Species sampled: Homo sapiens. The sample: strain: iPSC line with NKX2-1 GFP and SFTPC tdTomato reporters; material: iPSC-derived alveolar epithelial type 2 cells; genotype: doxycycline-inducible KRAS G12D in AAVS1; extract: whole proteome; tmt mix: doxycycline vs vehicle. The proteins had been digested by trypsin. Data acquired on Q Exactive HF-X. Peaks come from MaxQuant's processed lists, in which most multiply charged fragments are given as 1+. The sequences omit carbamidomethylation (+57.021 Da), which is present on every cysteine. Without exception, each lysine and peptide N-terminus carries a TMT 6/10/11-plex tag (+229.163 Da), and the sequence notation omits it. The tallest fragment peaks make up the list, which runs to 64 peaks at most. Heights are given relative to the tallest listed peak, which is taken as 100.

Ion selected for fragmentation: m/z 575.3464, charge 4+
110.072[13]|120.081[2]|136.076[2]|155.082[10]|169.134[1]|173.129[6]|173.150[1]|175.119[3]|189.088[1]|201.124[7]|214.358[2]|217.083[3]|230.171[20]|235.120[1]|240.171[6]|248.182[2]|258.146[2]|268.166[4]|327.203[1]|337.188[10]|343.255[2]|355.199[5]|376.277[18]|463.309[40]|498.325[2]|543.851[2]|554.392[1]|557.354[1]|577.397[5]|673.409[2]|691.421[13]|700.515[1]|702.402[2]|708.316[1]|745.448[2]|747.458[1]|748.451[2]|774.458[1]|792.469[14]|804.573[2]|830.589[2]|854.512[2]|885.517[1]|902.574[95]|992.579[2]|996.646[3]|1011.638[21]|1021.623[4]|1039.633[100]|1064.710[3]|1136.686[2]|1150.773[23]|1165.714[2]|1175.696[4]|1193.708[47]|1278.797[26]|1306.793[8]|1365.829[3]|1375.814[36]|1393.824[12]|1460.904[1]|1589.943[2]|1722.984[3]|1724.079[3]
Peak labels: 376.277 y1 +K, 463.309 y2 +S, 691.421 y4 +DL, 792.469 y5 +T, 992.579 y7 +SI, 343.255 b1 +I, 700.515 b2 +K, 902.574 b4 +SD, 1039.633 b5 +H, 1136.686 b6 +P, 1193.708 b7 +G, 1306.793 b8 +I, 1393.824 b9 +S, 1722.984 b12 +ITD, 673.409 y4-H2O, 774.458 y5-H2O, 1021.623 b5-H2O, 1175.696 b7-H2O, 1375.814 b9-H2O, 745.448 b10-NH3(2+), 1589.943 b11-H2O, 1011.638 a5, 1165.714 a7, 1278.797 a8, 1365.829 a9, 155.082 internal PG, 173.129 internal IS-CO, 189.088 internal TD-CO, 201.124 internal IS, 217.083 internal TD, 235.120 internal HP, 258.146 internal GIS, 268.166 internal PGI, 355.199 internal PGIS, 110.072 imm. H, 230.171 cleaved tag
Sequence: IKSDHPGISITDLSK (confidence 0.99)
Formula: C94[13C]12H179N22[15N]3O30
Calculated monoisotopic mass: 2297.3563 Da
Mass error: +0.1 ppm
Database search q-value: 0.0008
Organism: Homo sapiens
Neutral mass: 2297.356 Da
Residues the ladder does not order: S3-D4